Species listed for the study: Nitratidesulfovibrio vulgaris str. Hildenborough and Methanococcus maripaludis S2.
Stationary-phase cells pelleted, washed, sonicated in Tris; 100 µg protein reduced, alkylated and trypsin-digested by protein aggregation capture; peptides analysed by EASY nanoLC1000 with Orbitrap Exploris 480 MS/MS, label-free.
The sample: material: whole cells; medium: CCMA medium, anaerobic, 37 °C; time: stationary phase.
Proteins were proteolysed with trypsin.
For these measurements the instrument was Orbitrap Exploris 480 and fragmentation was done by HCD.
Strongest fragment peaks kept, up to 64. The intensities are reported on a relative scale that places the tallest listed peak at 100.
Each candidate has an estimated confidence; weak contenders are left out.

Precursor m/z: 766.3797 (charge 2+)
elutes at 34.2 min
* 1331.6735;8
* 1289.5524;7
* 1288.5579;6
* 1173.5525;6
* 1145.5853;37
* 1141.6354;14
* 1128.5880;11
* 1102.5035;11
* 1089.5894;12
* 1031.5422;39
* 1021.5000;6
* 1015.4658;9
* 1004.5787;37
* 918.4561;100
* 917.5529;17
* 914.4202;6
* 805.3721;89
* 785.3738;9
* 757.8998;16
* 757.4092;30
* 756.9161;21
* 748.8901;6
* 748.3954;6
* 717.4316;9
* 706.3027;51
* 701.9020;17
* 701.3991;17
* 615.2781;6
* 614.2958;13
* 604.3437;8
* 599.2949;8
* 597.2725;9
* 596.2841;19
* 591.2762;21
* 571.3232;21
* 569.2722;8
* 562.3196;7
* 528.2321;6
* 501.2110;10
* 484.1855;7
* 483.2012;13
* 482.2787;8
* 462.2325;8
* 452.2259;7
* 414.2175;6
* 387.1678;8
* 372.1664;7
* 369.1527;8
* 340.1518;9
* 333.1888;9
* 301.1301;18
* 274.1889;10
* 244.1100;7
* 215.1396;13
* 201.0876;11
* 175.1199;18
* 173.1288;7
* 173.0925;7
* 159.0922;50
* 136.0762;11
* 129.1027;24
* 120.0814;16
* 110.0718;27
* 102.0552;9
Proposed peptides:
1) EAWNLLVDEEASR (very high, 99%)
Formula: C66H102N18O24 | Precursor mass error: +8.7 ppm | Intensity explained: 54% | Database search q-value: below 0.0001 | Protein: ATP-dependent protease ATPase subunit HslU (hslU, Q72C17) | Residues: 217-229 | Taxon: Nitratidesulfovibrio vulgaris | Precursor neutral mass: 1530.745 Da | Order taken from the database: E1-A2, A11-S12
Fragment annotation:
* 1331.6735;8 "y11"
* 1289.5524;7 "none"
* 1288.5579;6 "none"
* 1173.5525;6 "none"
* 1145.5853;37 "y10"
* 1141.6354;14 "none"
* 1128.5880;11 "none"
* 1102.5035;11 "none"
* 1089.5894;12 "none"
* 1031.5422;39 "y9"
* 1021.5000;6 "none"
* 1015.4658;9 "none"
* 1004.5787;37 "none"
* 918.4561;100 "y8"
* 917.5529;17 "none"
* 914.4202;6 "none"
* 805.3721;89 "y7"
* 785.3738;9 "none"
* 757.8998;16 "none"
* 757.4092;30 "none"
* 756.9161;21 "none"
* 748.8901;6 "none"
* 748.3954;6 "none"
* 717.4316;9 "none"
* 706.3027;51 "y6"
* 701.9020;17 "none"
* 701.3991;17 "none"
* 615.2781;6 "none"
* 614.2958;13 "b5"
* 604.3437;8 "none"
* 599.2949;8 "none"
* 597.2725;9 "b5-NH3"
* 596.2841;19 "b5-H2O"
* 591.2762;21 "y5"
* 571.3232;21 "none"
* 569.2722;8 "none"
* 562.3196;7 "none"
* 528.2321;6 "none"
* 501.2110;10 "b4"
* 484.1855;7 "b4-NH3"
* 483.2012;13 "b4-H2O"
* 482.2787;8 "none"
* 462.2325;8 "y4"
* 452.2259;7 "none"
* 414.2175;6 "int WNL"
* 387.1678;8 "b3"
* 372.1664;7 "int AWN"
* 369.1527;8 "none"
* 340.1518;9 "none"
* 333.1888;9 "y3"
* 301.1301;18 "int WN"
* 274.1889;10 "none"
* 244.1100;7 "none"
* 215.1396;13 "none"
* 201.0876;11 "b2"
* 175.1199;18 "y1"
* 173.1288;7 "none"
* 173.0925;7 "a2"
* 159.0922;50 "immonium W"
* 136.0762;11 "none"
* 129.1027;24 "none"
* 120.0814;16 "none"
* 110.0718;27 "none"
* 102.0552;9 "a1"
Likely co-fragmented peptide: ELDASTEWFGYGR (2+, m/z 765.85): y4 (452.2259) | y5 (599.2949) | y6 (785.3738) | y7 (914.4202) | y8 (1015.4658) | y9 (1102.5035) | y11 (1288.5579)